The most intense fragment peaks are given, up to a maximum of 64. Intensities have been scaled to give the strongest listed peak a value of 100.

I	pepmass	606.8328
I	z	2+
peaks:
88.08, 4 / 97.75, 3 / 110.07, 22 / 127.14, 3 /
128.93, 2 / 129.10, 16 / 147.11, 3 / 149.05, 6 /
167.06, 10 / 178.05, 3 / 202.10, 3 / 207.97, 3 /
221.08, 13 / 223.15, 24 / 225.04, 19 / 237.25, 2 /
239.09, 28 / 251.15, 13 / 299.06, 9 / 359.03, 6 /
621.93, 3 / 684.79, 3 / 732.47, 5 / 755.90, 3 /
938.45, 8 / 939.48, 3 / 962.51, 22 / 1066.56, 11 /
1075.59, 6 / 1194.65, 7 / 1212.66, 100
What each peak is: 147.11 y1 +K; 732.47 y6; 962.51 y8 +DD; 1075.59 y9 +I; 251.15 b2 +HI; 938.45 b8; 1066.56 b9 +K; 129.10 y1-H2O; 223.15 a2; 1212.66 p; 110.07 Imm-H
Likeliest peptide: HIDDKESLKK (prob. 0.99)
Molecular formula: C52H89N15O18
Share of listed intensity explained: 64%
Bonds covered: 5 of 9
Protein: Thioredoxin-related protein-like protein (Fjoh_2780, A5FG66)
Location: 317-326
Organism: Flavobacterium johnsoniae

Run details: The analysed material came from Flavobacterium johnsoniae. The study asks which PorP/SprF-like shuttle proteins recognize Type B C-terminal domains (CTDs) of type IX secretion substrates in Flavobacterium johnsoniae. Strains producing sfGFP fused to various CTDs, or periplasmic sfGFP as a control, were cross-linked and anti-GFP pull-downs were analysed by label-free quantitative proteomics, with three biological replicates each injected three times. The sample: strain: CJ1827 (streptomycin-resistant derivative of ATCC 17061); material: cell lysate; medium: Casitone Yeast Extract (CYE); extract: anti-GFP co-immunoprecipitation after DSSO cross-linking. The digesting enzyme was trypsin. The instrument used was Q Exactive Plus. Charge deconvolution was applied to those fragments whose charge was readable.